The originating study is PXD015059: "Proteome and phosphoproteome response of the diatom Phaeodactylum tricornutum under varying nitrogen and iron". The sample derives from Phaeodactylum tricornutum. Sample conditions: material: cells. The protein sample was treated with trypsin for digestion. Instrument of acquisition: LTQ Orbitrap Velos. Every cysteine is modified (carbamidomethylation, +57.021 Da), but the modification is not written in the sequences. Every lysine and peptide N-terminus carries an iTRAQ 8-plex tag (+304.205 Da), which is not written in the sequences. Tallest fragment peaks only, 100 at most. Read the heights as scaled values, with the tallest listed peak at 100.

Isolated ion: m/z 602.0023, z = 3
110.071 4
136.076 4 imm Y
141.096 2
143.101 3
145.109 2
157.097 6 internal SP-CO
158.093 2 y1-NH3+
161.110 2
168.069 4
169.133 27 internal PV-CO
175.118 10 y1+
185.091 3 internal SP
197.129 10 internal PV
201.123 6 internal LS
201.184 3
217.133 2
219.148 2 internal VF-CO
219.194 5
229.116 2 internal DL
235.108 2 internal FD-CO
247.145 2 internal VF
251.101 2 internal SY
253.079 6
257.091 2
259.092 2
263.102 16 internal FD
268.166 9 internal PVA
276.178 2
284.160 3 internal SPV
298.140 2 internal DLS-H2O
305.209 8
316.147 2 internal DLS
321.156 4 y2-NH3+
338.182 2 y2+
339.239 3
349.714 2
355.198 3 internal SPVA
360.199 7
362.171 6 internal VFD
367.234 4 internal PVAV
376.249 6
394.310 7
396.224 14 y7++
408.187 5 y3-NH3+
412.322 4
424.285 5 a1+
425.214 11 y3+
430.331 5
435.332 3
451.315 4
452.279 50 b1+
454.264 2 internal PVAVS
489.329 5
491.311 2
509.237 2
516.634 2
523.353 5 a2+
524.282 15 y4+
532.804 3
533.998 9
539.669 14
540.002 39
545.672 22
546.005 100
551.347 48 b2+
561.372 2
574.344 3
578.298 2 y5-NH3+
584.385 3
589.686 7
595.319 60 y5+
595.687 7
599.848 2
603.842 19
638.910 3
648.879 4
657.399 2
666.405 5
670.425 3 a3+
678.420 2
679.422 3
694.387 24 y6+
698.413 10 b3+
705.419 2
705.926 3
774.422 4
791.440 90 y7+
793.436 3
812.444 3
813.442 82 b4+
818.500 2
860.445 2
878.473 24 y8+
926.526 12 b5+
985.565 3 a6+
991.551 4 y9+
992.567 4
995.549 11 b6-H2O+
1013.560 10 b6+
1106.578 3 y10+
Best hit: FVFDLSPVAVSYR (confidence 0.99)
Mods: only the fixed ones | Bond coverage: 12 of 12 | Protein: Thioredoxin domain-containing protein (PHATRDRAFT_43106, B7FQM8) | Taxon: Phaeodactylum tricornutum